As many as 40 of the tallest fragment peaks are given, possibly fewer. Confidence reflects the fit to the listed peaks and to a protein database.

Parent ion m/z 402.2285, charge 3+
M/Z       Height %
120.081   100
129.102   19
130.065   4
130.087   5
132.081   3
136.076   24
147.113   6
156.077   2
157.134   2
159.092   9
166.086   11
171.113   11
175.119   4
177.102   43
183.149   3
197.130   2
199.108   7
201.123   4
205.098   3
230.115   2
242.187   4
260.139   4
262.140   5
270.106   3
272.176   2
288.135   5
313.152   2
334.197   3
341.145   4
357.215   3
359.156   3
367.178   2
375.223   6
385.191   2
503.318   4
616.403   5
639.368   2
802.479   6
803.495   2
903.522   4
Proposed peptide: GFPTWLKLDK (prob. 0.99)
Chemical formula: C59H89N13O14
Calculated monoisotopic mass: 1203.6652 Da
Precursor mass error: -1.3 ppm
Intensity explained: 75%
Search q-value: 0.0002
Source protein: Ezrin (Ezr, P26040)
Residues: 54-63
Residues the ladder does not order: G1-F2
Peak assignments: 120.081 is Imm-F, 129.102 is y1-H2O, 130.087 is y1-NH3, 147.113 is y1, 159.092 is Imm-W, 171.113 is PT-CO internal, 177.102 is a2, 199.108 is PT internal, 205.098 is b2, 242.187 is LK internal, 260.139 is TW-CO internal, 262.140 is y2, 288.135 is TW internal, 334.197 is y8+++, 357.215 is y3-H2O, 375.223 is y3, 385.191 is b4-H2O, 503.318 is y4, 616.403 is y5, 802.479 is y6, 903.522 is y7

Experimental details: organism=Mus musculus. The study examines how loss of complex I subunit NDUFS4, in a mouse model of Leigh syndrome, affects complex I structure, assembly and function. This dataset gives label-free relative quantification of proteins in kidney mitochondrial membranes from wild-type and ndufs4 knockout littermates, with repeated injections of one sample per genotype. Sample details: material: kidney mitochondrial membranes; genotype: wild type; health: healthy; time: age 4-5 weeks. Proteins were cut into peptides with trypsin. Peptides were fragmented with HCD and the spectra were recorded on Q Exactive HF.